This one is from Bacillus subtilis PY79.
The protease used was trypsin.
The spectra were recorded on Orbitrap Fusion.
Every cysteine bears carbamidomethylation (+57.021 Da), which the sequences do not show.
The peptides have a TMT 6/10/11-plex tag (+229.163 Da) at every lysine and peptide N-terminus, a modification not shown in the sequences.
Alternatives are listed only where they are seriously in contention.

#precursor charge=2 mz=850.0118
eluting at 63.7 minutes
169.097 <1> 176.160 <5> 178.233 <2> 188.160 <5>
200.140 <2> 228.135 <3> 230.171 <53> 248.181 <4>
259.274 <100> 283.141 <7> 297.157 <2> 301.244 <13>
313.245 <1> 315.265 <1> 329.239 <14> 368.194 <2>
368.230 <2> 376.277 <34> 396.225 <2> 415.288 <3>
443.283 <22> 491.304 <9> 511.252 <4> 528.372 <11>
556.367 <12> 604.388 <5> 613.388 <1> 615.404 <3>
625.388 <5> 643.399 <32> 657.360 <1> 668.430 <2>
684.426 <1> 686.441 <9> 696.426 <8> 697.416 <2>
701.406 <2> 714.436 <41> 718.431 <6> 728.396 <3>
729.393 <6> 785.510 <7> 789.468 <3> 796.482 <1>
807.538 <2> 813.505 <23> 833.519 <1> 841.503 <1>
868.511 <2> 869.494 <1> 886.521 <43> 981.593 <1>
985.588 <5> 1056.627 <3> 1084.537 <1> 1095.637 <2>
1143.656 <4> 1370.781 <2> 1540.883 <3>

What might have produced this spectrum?
VNLSAVPANIDK
Confidence: 99%

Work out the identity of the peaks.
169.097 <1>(int. PA) 176.160 <5>(?) 178.233 <2>(?) 188.160 <5>(?)
200.140 <2>(int. NL-CO) 228.135 <3>(int. NL) 230.171 <53>(cleaved tag) 248.181 <4>(?)
259.274 <100>(?) 283.141 <7>(int. PAN) 297.157 <2>(?) 301.244 <13>(a1)
313.245 <1>(?) 315.265 <1>(?) 329.239 <14>(b1) 368.194 <2>(?)
368.230 <2>(?) 376.277 <34>(y1) 396.225 <2>(int. PANI) 415.288 <3>(a2)
443.283 <22>(b2) 491.304 <9>(y2) 511.252 <4>(int. PANID) 528.372 <11>(a3)
556.367 <12>(b3) 604.388 <5>(y3) 613.388 <1>(?) 615.404 <3>(a4)
625.388 <5>(b4-H2O) 643.399 <32>(b4) 657.360 <1>(?) 668.430 <2>(?)
684.426 <1>(?) 686.441 <9>(a5) 696.426 <8>(b5-H2O) 697.416 <2>(b5-NH3)
701.406 <2>(y4-NH3) 714.436 <41>(b5) 718.431 <6>(y4) 728.396 <3>(?)
729.393 <6>(?) 785.510 <7>(a6) 789.468 <3>(y5) 796.482 <1>(b6-NH3)
807.538 <2>(?) 813.505 <23>(b6) 833.519 <1>(?) 841.503 <1>(parent-NH3++)
868.511 <2>(y6-H2O) 869.494 <1>(y6-NH3) 886.521 <43>(y6) 981.593 <1>(b8)
985.588 <5>(y7) 1056.627 <3>(y8) 1084.537 <1>(?) 1095.637 <2>(b9)
1143.656 <4>(y9) 1370.781 <2>(y11) 1540.883 <3>(?)

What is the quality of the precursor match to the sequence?
We calculate m/z 850.0114, so the error is +0.5 ppm.